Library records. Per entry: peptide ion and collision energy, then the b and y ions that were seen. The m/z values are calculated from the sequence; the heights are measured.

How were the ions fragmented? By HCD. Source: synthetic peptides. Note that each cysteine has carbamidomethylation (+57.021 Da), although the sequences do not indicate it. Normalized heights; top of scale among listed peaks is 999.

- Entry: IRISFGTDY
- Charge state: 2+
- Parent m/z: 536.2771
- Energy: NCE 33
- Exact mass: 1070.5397
182.0812 [754] <y1>
270.1924 [136] <b2>
297.1081 [430] <y2>
309.1921 [3] <b5++>
337.7029 [14] <b6++>
383.2765 [41] <b3>
388.2267 [17] <b7++>
398.1558 [21] <y3>
445.7402 [9] <b8++>
455.1772 [9] <y4>
470.3085 [187] <b4>
602.2457 [13] <y5>
617.3770 [284] <b5>
674.3984 [339] <b6>
775.4461 [301] <b7>
890.4730 [999] <b8>
958.4629 [19] <y8>
$$$$

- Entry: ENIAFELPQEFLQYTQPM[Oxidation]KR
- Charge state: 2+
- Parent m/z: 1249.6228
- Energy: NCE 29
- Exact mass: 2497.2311
175.1190 [79] <y1>
244.0928 [165] <b2>
303.2139 [30] <y2>
357.1768 [263] <b3>
428.2140 [237] <b4>
547.3021 [440] <y4>
575.2824 [156] <b5>
675.3607 [127] <y5>
704.3250 [425] <b6>
776.4083 [118] <y6>
817.4091 [291] <b7>
841.4219 [487] <y13++>
897.9640 [245] <y14++>
939.4717 [200] <y7>
962.4853 [69] <y15++>
1036.0195 [134] <y16++>
1067.5303 [185] <y8>
1071.5381 [120] <y17++>
1128.0801 [54] <y18++>
1180.6143 [143] <y9>
1185.1016 [32] <y19++>
1327.6827 [162] <y10>
1456.7253 [56] <y11>
1584.7839 [59] <y12>
1681.8367 [999] <y13>
1794.9208 [119] <y14>
1923.9633 [69] <y15>
$$$$

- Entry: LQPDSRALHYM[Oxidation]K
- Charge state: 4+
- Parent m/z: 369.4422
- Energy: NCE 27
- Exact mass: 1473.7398
147.1128 [175] <y1>
242.1499 [260] <b2>
294.1482 [59] <y2>
297.6389 [68] <y4++>
341.1798 [261] <y8+++>
354.1809 [12] <y5++>
379.5221 [17] <y9+++>
389.6995 [93] <y6++>
411.8730 [999] <y10+++>
443.5520 [24] <b11+++>
457.2115 [133] <y3>
511.2660 [311] <y8++>
568.7795 [386] <y9++>
594.2704 [61] <y4>
617.3058 [21] <y10++>
778.3916 [25] <y6>
$$$$

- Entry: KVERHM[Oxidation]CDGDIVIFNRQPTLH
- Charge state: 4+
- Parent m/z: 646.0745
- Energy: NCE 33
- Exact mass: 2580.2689
156.0768 [999] <y1>
228.1707 [10] <b2>
269.1608 [92] <y2>
325.6903 [11] <b5++>
357.2133 [10] <b3>
370.2085 [12] <y3>
376.2141 [8] <y6++>
399.2080 [22] <b6++>
433.2356 [18] <y7++>
467.2613 [47] <y4>
479.2233 [7] <b7++>
506.7698 [21] <y8++>
513.3143 [18] <b4>
536.7368 [55] <b8++>
563.3118 [39] <y9++>
565.2475 [8] <b9++>
612.8460 [25] <y10++>
622.7610 [200] <b10++>
650.3733 [20] <b5>
662.9927 [18] <b16+++>
669.3881 [14] <y11++>
679.3030 [109] <b11++>
690.3279 [8] <y17+++>
705.6790 [27] <b17+++>
728.8372 [71] <b12++>
742.3616 [13] <y18+++>
755.4122 [21] <y13++>
771.7124 [31] <b19+++>
785.3758 [50] <y19+++>
785.3793 [50] <b13++>
797.4087 [38] <b6>
812.9257 [12] <y14++>
818.3986 [34] <y20+++>
865.4639 [31] <y7>
1012.5323 [51] <y8>
1058.0148 [9] <b17++>
1125.6163 [29] <y9>
1224.6848 [12] <y10>
$$$$

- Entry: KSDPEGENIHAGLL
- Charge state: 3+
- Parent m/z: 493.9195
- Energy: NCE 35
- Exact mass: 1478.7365
132.1019 [999] <y1>
216.1343 [73] <b2>
245.1860 [60] <y2>
279.1319 [33] <b5++>
302.2074 [7] <y3>
307.6426 [5] <b6++>
331.1612 [629] <b3>
373.2445 [12] <y4>
428.2140 [184] <b4>
429.1854 [8] <b8++>
510.3035 [140] <y5>
554.2569 [446] <b10++>
557.2566 [131] <b5>
575.2986 [7] <y11++>
589.7755 [264] <b11++>
614.2780 [135] <b6>
618.2862 [782] <b12++>
623.3875 [45] <y6>
674.8282 [69] <b13++>
737.4304 [84] <y7>
743.3206 [54] <b7>
857.3635 [80] <b8>
866.4730 [9] <y8>
923.4945 [40] <y9>
970.4476 [214] <b9>
1235.5651 [7] <b12>
$$$$

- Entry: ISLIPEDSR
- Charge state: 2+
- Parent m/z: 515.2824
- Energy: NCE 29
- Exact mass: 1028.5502
175.1190 [9] <y1>
201.1234 [99] <b2>
262.1510 [153] <y2>
302.1403 [98] <y5++>
314.2074 [185] <b3>
358.6823 [15] <y6++>
377.1779 [24] <y3>
427.2915 [29] <b4>
506.2205 [11] <y4>
603.2733 [999] <y5>
716.3574 [123] <y6>
829.4414 [128] <y7>
916.4734 [128] <y8>
$$$$

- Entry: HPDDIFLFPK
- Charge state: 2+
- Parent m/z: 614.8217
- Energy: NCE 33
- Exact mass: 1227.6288
147.1128 [299] <y1>
235.1190 [265] <b2>
244.1656 [999] <y2>
350.1459 [31] <b3>
363.1663 [22] <b6++>
391.2340 [199] <y3>
465.1729 [47] <b4>
546.2922 [145] <y9++>
578.2569 [52] <b5>
651.3865 [40] <y5>
725.3253 [153] <b6>
764.4705 [34] <y6>
838.4094 [214] <b7>
879.4974 [45] <y7>
985.4778 [136] <b8>
994.5244 [84] <y8>
1091.5771 [183] <y9>
$$$$

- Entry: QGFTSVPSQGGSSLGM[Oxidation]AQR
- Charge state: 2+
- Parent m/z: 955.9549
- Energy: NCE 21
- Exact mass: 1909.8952
175.1190 [43] <y1>
333.1557 [37] <b3>
434.2034 [54] <b4>
521.2501 [25] <y4>
578.2715 [57] <y5>
620.3038 [246] <b6>
646.3066 [142] <y13++>
691.3556 [21] <y6>
695.8408 [24] <y14++>
778.3876 [19] <y7>
789.8807 [25] <y16++>
891.9256 [19] <y18++>
922.4411 [25] <y9>
979.4626 [99] <y10>
1107.5211 [18] <y11>
1291.6060 [999] <y13>
1333.6383 [18] <b14>
1390.6598 [36] <b15>
1390.6743 [36] <y14>
1477.7064 [42] <y15>
$$$$

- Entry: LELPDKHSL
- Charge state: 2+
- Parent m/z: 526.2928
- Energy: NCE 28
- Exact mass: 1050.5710
110.0706 [8] <Imm-H>
132.1019 [12] <y1>
219.1339 [73] <y2>
243.1339 [999] <b2>
348.6874 [191] <y6++>
356.1928 [80] <y3>
356.2180 [67] <b3>
405.2294 [401] <y7++>
417.2294 [21] <b7++>
460.7455 [124] <b8++>
469.7507 [151] <y8++>
484.2878 [106] <y4>
568.2977 [8] <b5>
599.3148 [44] <y5>
696.3675 [889] <y6>
809.4516 [332] <y7>
833.4516 [12] <b7>
920.4836 [30] <b8>
938.4942 [70] <y8>
$$$$

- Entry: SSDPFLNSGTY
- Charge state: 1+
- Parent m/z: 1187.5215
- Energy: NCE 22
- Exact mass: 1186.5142
340.1503 [15] <y3>
387.1510 [13] <b4>
427.1823 [21] <y4>
534.2195 [141] <b5>
541.2253 [313] <y5>
647.3035 [874] <b6>
654.3093 [386] <y6>
761.3464 [767] <b7>
801.3777 [35] <y7>
848.3785 [581] <b8>
898.4305 [999] <y8>
905.4000 [243] <b9>
1006.4476 [675] <b10>
1013.4575 [238] <y9>
$$$$

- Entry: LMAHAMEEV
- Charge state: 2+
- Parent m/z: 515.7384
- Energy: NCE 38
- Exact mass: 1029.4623
118.0863 [999] <y1>
227.1176 [189] <b4++>
245.1318 [125] <b2>
247.1288 [30] <y2>
262.6361 [38] <b5++>
316.1689 [45] <b3>
358.1576 [32] <y6++>
453.2278 [465] <b4>
524.2650 [844] <b5>
655.3054 [337] <b6>
715.3079 [28] <y6>
784.3480 [254] <b7>
786.3451 [14] <y7>
913.3906 [52] <b8>
$$$$